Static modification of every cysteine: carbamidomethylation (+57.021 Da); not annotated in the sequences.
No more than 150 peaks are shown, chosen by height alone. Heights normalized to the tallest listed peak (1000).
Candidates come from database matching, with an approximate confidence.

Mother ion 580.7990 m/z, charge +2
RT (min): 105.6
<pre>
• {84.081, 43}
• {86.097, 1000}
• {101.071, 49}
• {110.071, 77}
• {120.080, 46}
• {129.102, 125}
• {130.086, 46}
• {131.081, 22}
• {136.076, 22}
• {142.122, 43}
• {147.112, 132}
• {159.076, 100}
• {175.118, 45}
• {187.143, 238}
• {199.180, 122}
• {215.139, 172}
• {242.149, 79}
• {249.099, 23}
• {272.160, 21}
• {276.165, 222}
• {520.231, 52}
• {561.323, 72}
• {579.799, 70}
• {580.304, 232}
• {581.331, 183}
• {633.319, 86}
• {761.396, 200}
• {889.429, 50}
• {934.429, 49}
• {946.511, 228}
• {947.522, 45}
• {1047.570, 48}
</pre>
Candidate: SALQQIEDTR
Conf.: confident, 99%
Could also be: none found
PTMs: none
Precursor error: +0.1 ppm
Share of listed intensity explained: 44%
Source protein: Flagellar protein FliT (fliT, Q88ES9)
Residues: 2-11
Observed mass: 1159.583 Da
Order not fixed by the main ion series: S1-A2, E7-D8
Interpreted peaks: 175.118 [y1]; 276.165 [y2]; 520.231 [y4]; 633.319 [y5]; 889.429 [y7]; 159.076 [b2]; 272.160 [b3]; 131.081 [a2]; 242.149 [int LQ]; 86.097 [imm L/I]; 101.071 [imm Q]

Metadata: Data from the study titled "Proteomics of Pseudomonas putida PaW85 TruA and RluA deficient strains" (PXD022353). The biological material was derived from Pseudomonas putida KT2440. The sample: strain: PaW85 (KT2440 isogenic); material: whole cells; genotype: rluA deletion; medium: M9 glucose + casamino acids; time: mid-log phase. Digestion: trypsin. Note that the instrument was LTQ Orbitrap XL.